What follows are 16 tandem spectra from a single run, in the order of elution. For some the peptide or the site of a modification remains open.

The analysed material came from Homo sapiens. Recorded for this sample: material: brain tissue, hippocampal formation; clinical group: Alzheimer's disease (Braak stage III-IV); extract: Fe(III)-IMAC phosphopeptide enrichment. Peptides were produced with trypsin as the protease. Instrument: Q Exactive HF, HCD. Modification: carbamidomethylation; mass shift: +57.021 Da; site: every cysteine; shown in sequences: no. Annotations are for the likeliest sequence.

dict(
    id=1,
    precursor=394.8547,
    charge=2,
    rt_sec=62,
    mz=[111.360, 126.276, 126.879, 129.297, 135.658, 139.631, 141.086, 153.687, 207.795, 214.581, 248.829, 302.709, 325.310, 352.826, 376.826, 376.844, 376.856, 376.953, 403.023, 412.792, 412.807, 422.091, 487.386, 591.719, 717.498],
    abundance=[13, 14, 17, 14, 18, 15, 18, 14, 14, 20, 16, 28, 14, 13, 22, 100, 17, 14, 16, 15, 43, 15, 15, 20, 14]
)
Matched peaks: no assignments
Suggested sequence: no peptide assigned

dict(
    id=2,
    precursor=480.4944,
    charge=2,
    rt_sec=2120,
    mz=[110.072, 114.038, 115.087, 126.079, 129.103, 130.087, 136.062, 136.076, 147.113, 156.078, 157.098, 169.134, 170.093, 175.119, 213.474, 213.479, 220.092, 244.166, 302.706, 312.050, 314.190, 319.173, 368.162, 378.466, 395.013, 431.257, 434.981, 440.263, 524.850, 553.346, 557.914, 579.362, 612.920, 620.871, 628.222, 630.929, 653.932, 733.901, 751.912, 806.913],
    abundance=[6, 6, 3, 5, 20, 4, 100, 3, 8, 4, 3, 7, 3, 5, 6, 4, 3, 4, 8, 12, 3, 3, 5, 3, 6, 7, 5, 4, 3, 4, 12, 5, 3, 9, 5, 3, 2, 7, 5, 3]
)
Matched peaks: no assignments
Suggested sequence: no confident match

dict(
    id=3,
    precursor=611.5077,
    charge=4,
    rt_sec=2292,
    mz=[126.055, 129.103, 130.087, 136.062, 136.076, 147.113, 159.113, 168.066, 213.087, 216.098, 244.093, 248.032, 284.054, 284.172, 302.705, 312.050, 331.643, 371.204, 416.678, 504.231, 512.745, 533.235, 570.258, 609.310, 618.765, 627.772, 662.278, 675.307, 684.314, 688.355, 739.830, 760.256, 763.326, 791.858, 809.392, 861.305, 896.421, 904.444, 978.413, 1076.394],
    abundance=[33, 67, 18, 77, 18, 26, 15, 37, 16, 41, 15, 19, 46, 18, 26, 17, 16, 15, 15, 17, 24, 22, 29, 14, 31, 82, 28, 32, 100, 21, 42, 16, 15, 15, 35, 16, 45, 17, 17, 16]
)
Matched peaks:
ion	m/z
y1	147.113
y2	284.172
y3	371.204
y5	609.310
y7	809.392
y8	896.421
y9++	512.745
y10++	570.258
y11++	627.772
y12++	684.314
y14++	791.858
b6	760.256
b7	861.305
b9	1076.394
y1-H2O	129.103
y1-NH3	130.087
y9-NH3++	504.231
y11-H2O++	618.765
y12-H2O++	675.307
y13-NH3++	739.830
b5-H3PO4	533.235
b6-H3PO4	662.278
b6-H3PO4++	331.643
b7-H3PO4	763.326
b9-H3PO4	978.413
int. SQ	216.098
int. DQ	244.093
immonium Y	136.076
Suggested sequence: GKDS(ph)YETSQLDDQSAETHSHK (0.99)
Protein match: Osteopontin (SPP1, P10451)
Location: 221-241
Species: Homo sapiens

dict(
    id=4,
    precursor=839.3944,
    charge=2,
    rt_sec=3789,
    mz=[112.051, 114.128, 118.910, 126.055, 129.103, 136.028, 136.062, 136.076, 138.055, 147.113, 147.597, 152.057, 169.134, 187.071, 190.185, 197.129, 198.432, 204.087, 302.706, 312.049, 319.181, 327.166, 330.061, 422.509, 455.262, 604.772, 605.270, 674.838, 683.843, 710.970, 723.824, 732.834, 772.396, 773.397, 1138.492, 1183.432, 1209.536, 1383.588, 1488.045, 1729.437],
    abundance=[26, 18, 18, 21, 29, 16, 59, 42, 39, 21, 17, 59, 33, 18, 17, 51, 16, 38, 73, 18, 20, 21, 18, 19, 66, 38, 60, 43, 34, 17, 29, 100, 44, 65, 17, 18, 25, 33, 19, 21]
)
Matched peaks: no assignments
Suggested sequence: none found

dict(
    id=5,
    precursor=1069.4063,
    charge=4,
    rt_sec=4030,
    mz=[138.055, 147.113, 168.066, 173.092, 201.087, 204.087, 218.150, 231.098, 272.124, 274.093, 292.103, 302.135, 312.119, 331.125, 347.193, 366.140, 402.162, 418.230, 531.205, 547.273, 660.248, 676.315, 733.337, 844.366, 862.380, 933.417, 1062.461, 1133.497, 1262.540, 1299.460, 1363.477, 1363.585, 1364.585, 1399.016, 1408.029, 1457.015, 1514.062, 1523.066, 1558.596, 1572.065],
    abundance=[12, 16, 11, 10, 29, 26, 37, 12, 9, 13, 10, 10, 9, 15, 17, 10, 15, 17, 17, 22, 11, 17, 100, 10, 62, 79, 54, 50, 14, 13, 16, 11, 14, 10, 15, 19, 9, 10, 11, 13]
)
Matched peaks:
ion	m/z
y1	147.113
y2	218.150
y3	347.193
y4	418.230
y5	547.273
y6	676.315
y7	733.337
y8	862.380
y9	933.417
y10	1062.461
y11	1133.497
y12	1262.540
y13	1363.585
b3	331.125
b4	402.162
b5	531.205
b6	660.248
b24++	1363.477
y8-H2O	844.366
int. AE-CO	173.092
int. AE	201.087
int. ET	231.098
int. AEA	272.124
int. TEA	302.135
y13 isotope	1364.585
Suggested sequence: SDQAEEGGS(ph)EKEGS(ph)SEKEEGEQEEGETEAEAEGEEAEAK (0.30) or SDQAEEGGS(ph)EKEGSS(ph)EKEEGEQEEGETEAEAEGEEAEAK (0.30) or SDQAEEGGSEKEGS(ph)S(ph)EKEEGEQEEGETEAEAEGEEAEAK (0.30)
Same sequence; the site is what is uncertain.
Protein match: Neurofilament medium polypeptide (NEFM, P07197)
Location: 545-583
Species: Homo sapiens

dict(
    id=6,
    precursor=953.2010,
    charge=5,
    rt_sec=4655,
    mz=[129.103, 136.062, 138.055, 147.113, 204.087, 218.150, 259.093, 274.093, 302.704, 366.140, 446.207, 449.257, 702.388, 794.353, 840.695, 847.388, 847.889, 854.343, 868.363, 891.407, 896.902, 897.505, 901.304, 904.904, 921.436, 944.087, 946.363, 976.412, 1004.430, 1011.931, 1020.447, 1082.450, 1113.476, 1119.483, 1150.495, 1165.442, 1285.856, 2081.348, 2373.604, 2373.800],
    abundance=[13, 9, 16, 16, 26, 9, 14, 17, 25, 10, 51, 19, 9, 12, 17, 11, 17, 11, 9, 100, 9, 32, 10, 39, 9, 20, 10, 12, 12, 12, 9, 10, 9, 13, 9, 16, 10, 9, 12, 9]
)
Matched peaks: no assignments
Suggested sequence: none found

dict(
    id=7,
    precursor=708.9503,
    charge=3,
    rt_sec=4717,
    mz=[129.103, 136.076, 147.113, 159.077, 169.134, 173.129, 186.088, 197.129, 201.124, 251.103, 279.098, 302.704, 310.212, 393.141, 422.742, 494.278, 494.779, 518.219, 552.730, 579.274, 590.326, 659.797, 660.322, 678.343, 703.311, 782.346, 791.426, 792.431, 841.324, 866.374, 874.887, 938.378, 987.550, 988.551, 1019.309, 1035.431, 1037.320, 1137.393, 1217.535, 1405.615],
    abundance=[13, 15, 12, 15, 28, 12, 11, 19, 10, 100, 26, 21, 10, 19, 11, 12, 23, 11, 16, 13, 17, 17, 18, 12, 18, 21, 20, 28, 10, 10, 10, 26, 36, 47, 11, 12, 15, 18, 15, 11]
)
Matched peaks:
ion	m/z
y1	147.113
y7	841.324
y8	938.378
y9	1035.431
y9++	518.219
b2	279.098
b3	393.141
y1-H2O	129.103
y10-H3PO4++	552.730
y11-H3PO4	1217.535
y12-H3PO4++	659.797
y13-H3PO4	1405.615
y13-H3PO4++	703.311
y15-H3PO4++	782.346
y17-H3PO4++	874.887
a2	251.103
int. AS	159.077
int. NA	186.088
immonium Y	136.076
Suggested sequence: DYNASASTIS(ph)PPSSM(ox)EEDK (0.98)
Protein match: Microtubule-associated protein 1B (MAP1B, P46821)
Location: 1199-1217
Species: Homo sapiens

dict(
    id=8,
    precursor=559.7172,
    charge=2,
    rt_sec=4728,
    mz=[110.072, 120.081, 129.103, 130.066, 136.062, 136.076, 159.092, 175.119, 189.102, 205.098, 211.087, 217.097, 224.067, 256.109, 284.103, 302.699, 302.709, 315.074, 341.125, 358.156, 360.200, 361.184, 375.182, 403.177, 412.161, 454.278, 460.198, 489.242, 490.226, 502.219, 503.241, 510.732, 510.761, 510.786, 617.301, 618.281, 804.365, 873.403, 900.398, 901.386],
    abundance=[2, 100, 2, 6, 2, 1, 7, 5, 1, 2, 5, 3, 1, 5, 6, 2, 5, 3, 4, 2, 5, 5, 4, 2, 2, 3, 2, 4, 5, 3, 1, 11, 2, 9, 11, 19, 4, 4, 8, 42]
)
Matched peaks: no assignments
Suggested sequence: unassigned

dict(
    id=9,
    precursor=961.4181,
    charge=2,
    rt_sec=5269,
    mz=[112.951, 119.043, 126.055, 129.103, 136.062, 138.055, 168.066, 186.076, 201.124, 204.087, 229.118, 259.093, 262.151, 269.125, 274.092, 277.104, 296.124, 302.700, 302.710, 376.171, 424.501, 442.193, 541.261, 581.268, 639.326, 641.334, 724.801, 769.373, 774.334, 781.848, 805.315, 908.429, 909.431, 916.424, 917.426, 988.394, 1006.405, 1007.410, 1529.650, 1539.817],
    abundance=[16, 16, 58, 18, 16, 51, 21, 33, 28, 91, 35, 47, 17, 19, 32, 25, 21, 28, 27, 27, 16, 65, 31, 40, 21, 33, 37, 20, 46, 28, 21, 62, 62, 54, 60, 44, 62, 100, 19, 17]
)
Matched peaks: no assignments
Suggested sequence: unassigned

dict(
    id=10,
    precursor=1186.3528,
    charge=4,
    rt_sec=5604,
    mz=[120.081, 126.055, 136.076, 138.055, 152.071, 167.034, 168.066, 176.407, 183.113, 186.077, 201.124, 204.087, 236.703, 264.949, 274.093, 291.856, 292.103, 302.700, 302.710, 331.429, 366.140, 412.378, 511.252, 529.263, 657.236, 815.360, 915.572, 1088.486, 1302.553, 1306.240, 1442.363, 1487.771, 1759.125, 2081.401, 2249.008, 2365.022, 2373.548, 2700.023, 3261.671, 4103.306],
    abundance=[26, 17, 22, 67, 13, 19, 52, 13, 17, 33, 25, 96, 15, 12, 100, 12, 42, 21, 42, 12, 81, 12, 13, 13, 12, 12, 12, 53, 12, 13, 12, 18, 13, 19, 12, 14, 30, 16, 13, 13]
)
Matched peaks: no assignments
Suggested sequence: unassigned

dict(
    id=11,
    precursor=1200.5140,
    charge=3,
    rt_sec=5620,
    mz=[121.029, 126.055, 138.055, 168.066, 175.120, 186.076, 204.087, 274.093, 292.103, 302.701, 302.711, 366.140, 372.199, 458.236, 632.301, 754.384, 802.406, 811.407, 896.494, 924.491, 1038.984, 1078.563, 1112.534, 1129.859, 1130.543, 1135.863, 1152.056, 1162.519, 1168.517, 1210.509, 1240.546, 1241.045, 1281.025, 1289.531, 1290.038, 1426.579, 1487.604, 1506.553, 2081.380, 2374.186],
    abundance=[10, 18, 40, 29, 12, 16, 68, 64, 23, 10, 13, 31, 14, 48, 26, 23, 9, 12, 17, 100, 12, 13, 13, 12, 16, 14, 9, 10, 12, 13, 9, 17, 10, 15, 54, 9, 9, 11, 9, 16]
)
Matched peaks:
ion	m/z
y1	175.120
y4	458.236
y6	632.301
y8	802.406
y12	1210.509
y14	1506.553
b4	372.199
b8	754.384
b9	811.407
b10	924.491
b12	1078.563
y12-H3PO4	1112.534
y27-H3PO4++	1289.531
b23-NH3++	1038.984
b30-NH3++	1426.579
a10	896.494
Suggested sequence: SAGRPDAVGLPGPGGSEDTASDVS(ph)EPSGS(ph)AVSSPGER (0.30) or SAGRPDAVGLPGPGGSEDTASDVS(ph)EPS(ph)GSAVSSPGER (0.15) or SAGRPDAVGLPGPGGSEDTAS(ph)DVSEPSGS(ph)AVSSPGER (0.10) or SAGRPDAVGLPGPGGS(ph)EDTASDVSEPSGS(ph)AVSSPGER (0.10)
Same sequence; the site is what is uncertain.

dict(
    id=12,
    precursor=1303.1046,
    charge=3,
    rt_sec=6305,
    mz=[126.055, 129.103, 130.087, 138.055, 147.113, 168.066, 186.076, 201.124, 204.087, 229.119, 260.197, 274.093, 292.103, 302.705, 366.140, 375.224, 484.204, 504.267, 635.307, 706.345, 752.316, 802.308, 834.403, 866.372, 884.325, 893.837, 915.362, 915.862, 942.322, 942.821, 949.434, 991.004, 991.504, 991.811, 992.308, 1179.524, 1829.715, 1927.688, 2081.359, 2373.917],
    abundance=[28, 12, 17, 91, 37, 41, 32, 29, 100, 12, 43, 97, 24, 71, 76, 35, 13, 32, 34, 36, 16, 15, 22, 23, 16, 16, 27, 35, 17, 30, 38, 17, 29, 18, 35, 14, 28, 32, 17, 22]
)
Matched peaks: no assignments
Suggested sequence: not identified

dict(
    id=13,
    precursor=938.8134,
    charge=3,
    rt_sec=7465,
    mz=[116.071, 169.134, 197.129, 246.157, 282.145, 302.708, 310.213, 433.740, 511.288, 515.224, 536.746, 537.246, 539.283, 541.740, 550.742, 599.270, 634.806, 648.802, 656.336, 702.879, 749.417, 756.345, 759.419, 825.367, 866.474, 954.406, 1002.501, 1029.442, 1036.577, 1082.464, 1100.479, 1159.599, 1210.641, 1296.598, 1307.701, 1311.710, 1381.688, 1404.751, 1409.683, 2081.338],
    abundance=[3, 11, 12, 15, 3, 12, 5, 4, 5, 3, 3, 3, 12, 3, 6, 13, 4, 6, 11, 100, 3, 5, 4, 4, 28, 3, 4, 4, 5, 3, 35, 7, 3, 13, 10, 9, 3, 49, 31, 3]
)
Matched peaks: no assignments
Suggested sequence: no reliable match

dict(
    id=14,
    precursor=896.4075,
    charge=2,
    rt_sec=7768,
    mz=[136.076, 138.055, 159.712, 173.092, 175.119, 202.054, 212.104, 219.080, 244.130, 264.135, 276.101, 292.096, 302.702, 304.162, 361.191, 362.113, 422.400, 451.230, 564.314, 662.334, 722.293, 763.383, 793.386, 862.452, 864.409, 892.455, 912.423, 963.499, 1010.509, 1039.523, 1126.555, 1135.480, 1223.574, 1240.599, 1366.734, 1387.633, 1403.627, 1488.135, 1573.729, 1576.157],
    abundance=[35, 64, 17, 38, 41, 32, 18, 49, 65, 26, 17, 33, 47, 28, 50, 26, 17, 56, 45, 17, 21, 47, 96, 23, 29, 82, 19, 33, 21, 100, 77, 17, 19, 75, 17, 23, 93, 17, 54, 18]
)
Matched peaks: no assignments
Suggested sequence: not identified

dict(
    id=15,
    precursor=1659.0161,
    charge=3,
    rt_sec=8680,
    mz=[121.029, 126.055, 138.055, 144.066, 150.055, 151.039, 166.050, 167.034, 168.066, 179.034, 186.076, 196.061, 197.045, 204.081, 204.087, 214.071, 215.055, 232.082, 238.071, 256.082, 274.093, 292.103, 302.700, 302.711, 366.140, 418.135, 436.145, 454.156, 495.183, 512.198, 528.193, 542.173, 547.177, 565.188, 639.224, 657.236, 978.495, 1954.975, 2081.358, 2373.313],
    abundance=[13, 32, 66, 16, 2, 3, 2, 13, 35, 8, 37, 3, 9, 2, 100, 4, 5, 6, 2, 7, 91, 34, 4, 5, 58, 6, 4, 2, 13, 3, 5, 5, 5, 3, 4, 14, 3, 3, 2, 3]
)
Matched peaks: no assignments
Suggested sequence: none found

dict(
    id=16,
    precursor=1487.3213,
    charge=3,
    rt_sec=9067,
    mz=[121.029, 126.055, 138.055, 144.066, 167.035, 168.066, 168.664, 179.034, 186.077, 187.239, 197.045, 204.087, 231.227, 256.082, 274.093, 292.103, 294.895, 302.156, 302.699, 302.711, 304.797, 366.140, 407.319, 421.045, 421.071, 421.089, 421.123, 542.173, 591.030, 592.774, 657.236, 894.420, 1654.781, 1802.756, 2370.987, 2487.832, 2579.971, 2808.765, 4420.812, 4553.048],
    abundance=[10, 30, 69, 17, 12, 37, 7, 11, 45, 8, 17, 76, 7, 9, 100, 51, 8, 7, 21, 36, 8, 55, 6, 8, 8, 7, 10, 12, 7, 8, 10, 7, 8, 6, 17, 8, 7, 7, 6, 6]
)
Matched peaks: no assignments
Suggested sequence: unassigned